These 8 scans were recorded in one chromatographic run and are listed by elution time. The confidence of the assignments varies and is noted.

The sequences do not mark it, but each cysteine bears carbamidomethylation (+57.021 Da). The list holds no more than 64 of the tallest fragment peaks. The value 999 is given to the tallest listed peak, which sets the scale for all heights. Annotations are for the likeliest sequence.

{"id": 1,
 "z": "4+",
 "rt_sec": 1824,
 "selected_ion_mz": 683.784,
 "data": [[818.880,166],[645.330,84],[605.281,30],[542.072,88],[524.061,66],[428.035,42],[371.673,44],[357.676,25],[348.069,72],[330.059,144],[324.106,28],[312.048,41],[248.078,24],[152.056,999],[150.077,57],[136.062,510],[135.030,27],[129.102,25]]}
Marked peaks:
645.33,y6+
324.11,b2+ +RS[Phospho]
605.28,b5+ +PAL
371.67,b6++ +H
357.68,y7-H3PO4++
Candidate: RS[Phospho]PALHGT[Phospho]PTAGCGSRGPS[Phospho]PSASQR [30%] / RS[Phospho]PALHGTPTAGCGS[Phospho]RGPS[Phospho]PSASQR [15%] / RS[Phospho]PALHGTPT[Phospho]AGCGSRGPS[Phospho]PSASQR [5%]
These differ only in where the modification sits.
Observed mass: 2731.107 Da

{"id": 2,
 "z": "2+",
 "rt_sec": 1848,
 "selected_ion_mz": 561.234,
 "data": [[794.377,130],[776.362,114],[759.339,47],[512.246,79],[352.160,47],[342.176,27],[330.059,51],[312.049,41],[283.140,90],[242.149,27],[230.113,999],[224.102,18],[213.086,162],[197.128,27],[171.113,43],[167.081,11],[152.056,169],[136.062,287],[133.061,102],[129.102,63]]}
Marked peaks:
133.06,y1+ +N
230.11,y2+ +P
512.25,y5+ +PGQ
171.11,b2+ +LG
242.15,b3+ +A
213.09,y2-NH3+
794.38,b9-H3PO4+
283.14,internal-PGQ
Candidate: LGASNS[Phospho]PGQPN [80%] / LGAS[Phospho]NSPGQPN [20%]
These differ only in where the modification sits.
Organism: Homo sapiens | Observed mass: 1120.453 Da

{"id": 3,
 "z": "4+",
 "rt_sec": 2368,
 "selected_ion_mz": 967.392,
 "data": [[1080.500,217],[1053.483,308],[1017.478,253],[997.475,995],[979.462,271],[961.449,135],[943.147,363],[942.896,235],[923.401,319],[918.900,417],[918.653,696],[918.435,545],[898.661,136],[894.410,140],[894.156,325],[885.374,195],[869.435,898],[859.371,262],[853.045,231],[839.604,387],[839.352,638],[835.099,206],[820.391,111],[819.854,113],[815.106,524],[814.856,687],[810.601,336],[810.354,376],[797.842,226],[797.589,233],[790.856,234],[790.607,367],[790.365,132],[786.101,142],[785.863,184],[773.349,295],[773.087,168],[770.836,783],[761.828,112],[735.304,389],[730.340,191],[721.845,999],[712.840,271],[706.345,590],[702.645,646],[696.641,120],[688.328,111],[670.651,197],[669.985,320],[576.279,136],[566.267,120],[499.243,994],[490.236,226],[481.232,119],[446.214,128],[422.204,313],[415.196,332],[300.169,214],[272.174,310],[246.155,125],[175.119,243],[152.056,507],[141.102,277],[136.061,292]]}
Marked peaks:
175.12,y1+ +R
246.16,y2+ +A
706.35,y8+
422.20,y9++ +H
997.48,y11+ +PG
499.24,y11++
770.84,y16++
735.30,y22+++
300.17,b2+ +IW
415.20,b3+ +D
688.33,y8-H2O+
979.46,y11-H2O+
490.24,y11-H2O++
576.28,y13-H3PO4++
721.85,y16-H3PO4++
761.83,y16-H2O++
1017.48,b9-H3PO4+
272.17,a2+
942.90,precursor-H3PO4++++
943.15,precursor-H3PO4++++ iso1
Candidate: IWDPT[Phospho]PSHTPAGAAT[Phospho]PGRGDT[Phospho]PGHAT[Phospho]PGHGGATSSAR [30%] / IWDPTPS[Phospho]HTPAGAAT[Phospho]PGRGDT[Phospho]PGHAT[Phospho]PGHGGATSSAR [20%] / IWDPTPSHT[Phospho]PAGAAT[Phospho]PGRGDT[Phospho]PGHAT[Phospho]PGHGGATSSAR [20%] / IWDPT[Phospho]PSHT[Phospho]PAGAATPGRGDT[Phospho]PGHAT[Phospho]PGHGGATSSAR [5%]
These differ only in where the modification sits.
Observed mass: 3865.539 Da

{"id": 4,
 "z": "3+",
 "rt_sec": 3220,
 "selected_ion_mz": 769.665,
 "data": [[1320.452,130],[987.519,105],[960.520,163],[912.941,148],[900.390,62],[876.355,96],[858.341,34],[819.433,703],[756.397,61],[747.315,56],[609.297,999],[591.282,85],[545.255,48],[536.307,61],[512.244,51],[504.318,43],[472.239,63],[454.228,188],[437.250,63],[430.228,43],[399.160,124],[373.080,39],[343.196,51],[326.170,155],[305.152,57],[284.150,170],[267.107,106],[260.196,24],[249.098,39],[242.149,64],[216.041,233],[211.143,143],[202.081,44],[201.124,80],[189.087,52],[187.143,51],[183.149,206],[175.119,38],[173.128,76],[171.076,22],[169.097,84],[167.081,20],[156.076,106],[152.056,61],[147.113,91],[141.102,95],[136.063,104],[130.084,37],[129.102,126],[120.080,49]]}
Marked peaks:
156.08,y1+ +H
399.16,y3+ +DQ
512.24,y4+ +L
609.30,y5+ +P
305.15,y5++
819.43,y7+ +PL
987.52,y9+ +PA
189.09,b2+ +ST
430.23,b4+ +LQ
545.26,b5+ +D
747.32,b7+ +SD
876.36,b8+ +E
1320.45,b11+ +YS[Phospho]N
267.11,y2-NH3+
591.28,y5-H2O+
171.08,b2-H2O+
858.34,b8-H2O+
141.10,internal-PA-CO
169.10,internal-PA
183.15,internal-PL-CO
211.14,internal-PL
242.15,internal-LQ
326.17,internal-PLD
343.20,internal-TLQ
454.23,internal-PLDQ
536.31,internal-PLPLD
Candidate: STLQDSDEYS[Phospho]NPAPLPLDQH [50%] / STLQDSDEY[Phospho]SNPAPLPLDQH [45%]
These differ only in where the modification sits.
Organism: Homo sapiens | Observed mass: 2305.973 Da

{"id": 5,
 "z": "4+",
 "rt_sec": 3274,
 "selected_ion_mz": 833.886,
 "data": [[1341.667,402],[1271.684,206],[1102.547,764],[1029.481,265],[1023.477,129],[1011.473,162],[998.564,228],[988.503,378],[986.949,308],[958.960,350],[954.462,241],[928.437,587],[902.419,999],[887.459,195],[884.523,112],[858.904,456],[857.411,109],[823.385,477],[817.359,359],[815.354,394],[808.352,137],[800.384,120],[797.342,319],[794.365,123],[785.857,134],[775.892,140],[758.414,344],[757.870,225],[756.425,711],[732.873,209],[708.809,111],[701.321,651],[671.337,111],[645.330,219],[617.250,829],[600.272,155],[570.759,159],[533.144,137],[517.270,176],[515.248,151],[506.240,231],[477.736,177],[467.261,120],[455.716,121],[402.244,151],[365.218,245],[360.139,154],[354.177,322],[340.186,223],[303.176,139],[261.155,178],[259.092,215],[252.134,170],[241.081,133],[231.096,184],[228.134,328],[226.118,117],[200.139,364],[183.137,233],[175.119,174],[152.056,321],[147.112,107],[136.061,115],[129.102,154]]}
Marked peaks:
147.11,y1+ +K
261.16,y2+ +N
756.43,y7+
884.52,y8+ +K
998.56,y9+ +N
1271.68,y12+ +SSV
902.42,y16++
958.96,y17++ +I
1023.48,y18++ +E
617.25,b5+
815.35,b7+ +PT
928.44,b8+ +L
1029.48,b9+ +T
515.25,b9++
708.81,b12++ +EEE
129.10,y1-H2O+
797.34,b7-H2O+
455.72,b8-H2O++
1011.47,b9-H2O+
506.24,b9-H2O++
570.76,b10-H2O++
360.14,internal-TEE
533.14,internal-S[Phospho]AMY
Candidate: SREEDPTLTEEEIS[Phospho]AMYSSVNKPGQ[Deamidated]LVNK [75%] / SREEDPTLTEEEIS[Phospho]AMYSSVNKPGQLVN[Deamidated]K [15%]
Organism: Homo sapiens | Observed mass: 3331.515 Da

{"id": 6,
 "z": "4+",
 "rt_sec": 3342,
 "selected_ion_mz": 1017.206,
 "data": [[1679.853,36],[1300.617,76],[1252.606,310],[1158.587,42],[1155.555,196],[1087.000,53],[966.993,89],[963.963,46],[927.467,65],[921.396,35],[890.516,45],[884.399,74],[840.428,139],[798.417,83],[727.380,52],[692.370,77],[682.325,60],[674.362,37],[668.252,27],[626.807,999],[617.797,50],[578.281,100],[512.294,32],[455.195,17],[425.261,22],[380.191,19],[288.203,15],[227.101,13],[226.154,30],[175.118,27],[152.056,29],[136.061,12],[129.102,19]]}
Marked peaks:
175.12,y1+ +R
288.20,y2+ +L
425.26,y3+ +H
512.29,y4+ +S
727.38,y6+ +SQ
798.42,y7+ +A
927.47,y8+ +E
1155.56,y10+ +PM
578.28,y10++
1252.61,y11+ +P
626.81,y11++
884.40,y16++
617.80,y11-H2O++
682.33,y12-H2O++
380.19,b4-H3PO4+
1679.85,b15-H3PO4+
840.43,b15-H3PO4++
966.99,b18-H3PO4++
227.10,internal-EP
455.20,internal-EPPM
Candidate: NS[Phospho]PVTKT[Phospho]PPRDLPTIPGVTS[Phospho]PSSDEPPMEASQSHLR [55%] / NS[Phospho]PVT[Phospho]KTPPRDLPTIPGVTS[Phospho]PSSDEPPMEASQSHLR [15%] / NS[Phospho]PVTKTPPRDLPT[Phospho]IPGVTS[Phospho]PSSDEPPMEASQSHLR [5%]
These differ only in where the modification sits.
Observed mass: 4064.795 Da

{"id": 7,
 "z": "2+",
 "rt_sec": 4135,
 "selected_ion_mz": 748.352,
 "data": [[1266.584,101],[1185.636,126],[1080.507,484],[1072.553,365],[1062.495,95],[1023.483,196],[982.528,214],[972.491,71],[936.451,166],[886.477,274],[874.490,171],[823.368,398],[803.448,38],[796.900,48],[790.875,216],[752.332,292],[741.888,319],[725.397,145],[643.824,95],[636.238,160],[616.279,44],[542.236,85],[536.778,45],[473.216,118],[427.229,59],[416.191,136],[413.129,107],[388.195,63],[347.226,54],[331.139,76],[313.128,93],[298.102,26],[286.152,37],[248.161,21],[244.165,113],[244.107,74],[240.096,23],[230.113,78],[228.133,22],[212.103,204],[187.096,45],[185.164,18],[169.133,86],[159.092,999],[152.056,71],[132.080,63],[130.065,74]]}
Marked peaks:
416.19,y3+ +HLM[Oxidation]
473.22,y4+ +G
823.37,b7+
936.45,b8+ +L
1023.48,b9+ +S
1080.51,b10+ +G
542.24,y5-H2O+
725.40,b7-H3PO4+
982.53,b10-H3PO4+
1062.50,b10-H2O+
Candidate: TADS[Phospho]LRVLSGHLM[Oxidation] [25%] / T[Phospho]ADSLRVLSGHLM[Oxidation] [10%]
These differ only in where the modification sits.
Observed mass: 1494.689 Da

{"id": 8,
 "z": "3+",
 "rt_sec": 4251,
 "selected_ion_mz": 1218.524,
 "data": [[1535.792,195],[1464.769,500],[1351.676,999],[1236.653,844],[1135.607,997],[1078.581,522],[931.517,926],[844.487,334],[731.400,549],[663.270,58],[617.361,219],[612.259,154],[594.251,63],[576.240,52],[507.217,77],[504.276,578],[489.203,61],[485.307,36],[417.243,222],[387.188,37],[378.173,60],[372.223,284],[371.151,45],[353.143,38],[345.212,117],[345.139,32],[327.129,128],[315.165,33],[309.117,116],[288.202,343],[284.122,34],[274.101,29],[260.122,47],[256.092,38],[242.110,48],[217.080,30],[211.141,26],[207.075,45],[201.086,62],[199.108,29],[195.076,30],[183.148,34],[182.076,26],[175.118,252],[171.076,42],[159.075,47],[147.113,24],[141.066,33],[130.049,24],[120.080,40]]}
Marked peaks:
175.12,y1+ +R
288.20,y2+ +L
417.24,y3+ +E
504.28,y4+ +S
617.36,y5+ +L
731.40,y6+ +N
844.49,y7+ +L
931.52,y8+ +S
1078.58,y9+ +F
1135.61,y10+ +G
1236.65,y11+ +T
1351.68,y12+ +D
1464.77,y13+ +L
1535.79,y14+ +A
345.14,b4+
327.13,b4-H2O+
612.26,b7-H3PO4+
159.08,a2+
201.09,internal-AE
217.08,internal-DT
256.09,internal-DSA-H2O
260.12,internal-TSA
274.10,internal-DSA
315.17,internal-SLN
387.19,internal-SALD
120.08,imm(F)
Candidate: EGASPT[Phospho]SSSNEDSAAN[Deamidated]GSAETSALDTGFSLNLSELR [65%] / EGASPT[Phospho]SSSN[Deamidated]EDSAANGSAETSALDTGFSLNLSELR [10%]
Observed mass: 3652.550 Da

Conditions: Taxonomy: Homo sapiens. Sample conditions: material: cancer cell line. enzyme=trypsin. For these measurements the instrument was Q Exactive Plus.